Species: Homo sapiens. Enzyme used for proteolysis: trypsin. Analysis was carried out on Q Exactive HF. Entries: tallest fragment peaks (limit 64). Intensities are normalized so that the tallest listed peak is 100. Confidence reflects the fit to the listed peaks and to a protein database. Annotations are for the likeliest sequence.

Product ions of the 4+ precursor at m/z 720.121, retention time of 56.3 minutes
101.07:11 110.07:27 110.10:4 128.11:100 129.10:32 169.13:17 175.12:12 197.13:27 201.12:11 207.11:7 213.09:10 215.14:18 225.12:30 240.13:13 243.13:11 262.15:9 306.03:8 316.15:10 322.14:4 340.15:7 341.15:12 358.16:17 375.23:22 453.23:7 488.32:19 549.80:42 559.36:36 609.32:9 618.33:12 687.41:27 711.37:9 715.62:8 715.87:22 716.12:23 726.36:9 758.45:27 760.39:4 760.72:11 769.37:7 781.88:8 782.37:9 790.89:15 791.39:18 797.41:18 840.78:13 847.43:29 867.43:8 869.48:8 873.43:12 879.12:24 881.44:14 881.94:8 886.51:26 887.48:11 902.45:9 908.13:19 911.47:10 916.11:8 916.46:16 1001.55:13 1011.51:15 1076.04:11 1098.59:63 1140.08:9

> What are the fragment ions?
175.12 y1 +R, 262.15 y2 +S, 375.23 y3 +L, 488.32 y4 +I, 559.36 y5 +A, 687.41 y6 +Q, 758.45 y7 +A, 886.51 y8 +Q, 1001.55 y9 +D, 1098.59 y10 +P, 549.80 y10++, 618.33 y11++ +H, 726.36 y13++ +SE, 790.89 y14++ +E, 847.43 y15++ +L, 911.47 y16++ +K, 1011.51 y18++ +AE, 1076.04 y19++ +E, 1140.08 y20++ +K, 760.39 y20+++, 840.78 y22+++ +LQ, 879.12 y23+++ +D, 908.13 y24+++ +S, 243.13 b2 +(+42.01)-LS, 358.16 b3 +D, 869.48 y8-NH3, 609.32 y11-H2O++, 781.88 y14-H2O++, 782.37 y14-NH3++, 225.12 b2-H2O, 340.15 b3-H2O, 453.23 b4-H2O, 881.44 b15-H2O++, 881.94 b15-NH3++, 128.11 a1, 215.14 a2, 715.62 precursor-H2O++++, 715.87 precursor-NH3++++, 201.12 internal LS, 213.09 internal PD, 316.15 internal SDL, 341.15 internal PDQ, 101.07 imm Q, 110.07 imm H, 791.39 y14++ isotope

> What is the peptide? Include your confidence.
#1 (+42.01)-LSDLQKEAEKLESEHPDQAQAILSR	85%
#2 something unlisted	15%

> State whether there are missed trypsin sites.
The enzyme failed to cut after K6 and K10, giving a count of 2.